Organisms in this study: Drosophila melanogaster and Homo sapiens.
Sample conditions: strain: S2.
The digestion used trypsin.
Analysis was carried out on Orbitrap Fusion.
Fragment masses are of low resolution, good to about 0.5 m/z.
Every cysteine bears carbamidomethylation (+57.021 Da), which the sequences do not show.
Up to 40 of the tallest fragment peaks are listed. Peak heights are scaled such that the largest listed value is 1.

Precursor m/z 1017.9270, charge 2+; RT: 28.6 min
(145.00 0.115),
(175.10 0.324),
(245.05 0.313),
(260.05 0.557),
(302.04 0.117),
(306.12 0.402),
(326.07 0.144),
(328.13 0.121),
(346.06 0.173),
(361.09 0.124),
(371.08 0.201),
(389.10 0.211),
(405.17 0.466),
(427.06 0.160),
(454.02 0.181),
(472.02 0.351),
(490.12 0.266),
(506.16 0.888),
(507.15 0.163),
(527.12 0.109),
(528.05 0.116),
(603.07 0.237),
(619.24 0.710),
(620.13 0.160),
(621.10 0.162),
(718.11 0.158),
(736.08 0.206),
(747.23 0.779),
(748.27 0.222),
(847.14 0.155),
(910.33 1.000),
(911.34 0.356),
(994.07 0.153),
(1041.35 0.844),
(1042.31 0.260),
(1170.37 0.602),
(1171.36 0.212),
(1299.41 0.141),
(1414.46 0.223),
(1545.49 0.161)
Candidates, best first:
#1 SGDETMDEEMYQLTVMR (0.99)
Theoretical neutral mass: 2033.8380 Da; Precursor mass error: +0.7 ppm; Bonds covered: 15 of 16; Measured neutral mass: 2033.839 Da; Residues whose order the peaks leave open: S1-G2
Interpreted peaks:
| m/z | ion |
|---|---|
| 145.00 | b2 |
| 175.10 | y1 |
| 260.05 | b3 |
| 306.12 | y2 |
| 361.09 | a4 |
| 371.08 | b4-H2O |
| 389.10 | b4 |
| 405.17 | y3 |
| 472.02 | b5-H2O |
| 490.12 | b5 |
| 506.16 | y4 |
| 507.15 | y4 isotope |
| 603.07 | b6-H2O |
| 619.24 | y5 |
| 620.13 | y5 isotope |
| 621.10 | b6 |
| 718.11 | b7-H2O |
| 736.08 | b7 |
| 747.23 | y6 |
| 748.27 | y6 isotope |
| 847.14 | b8-H2O |
| 910.33 | y7 |
| 911.34 | y7 isotope |
| 994.07 | b9 |
| 1041.35 | y8 |
| 1042.31 | y8 isotope |
| 1170.37 | y9 |
| 1171.36 | y9 isotope |
| 1299.41 | y10 |
| 1414.46 | y11 |
| 1545.49 | y12 |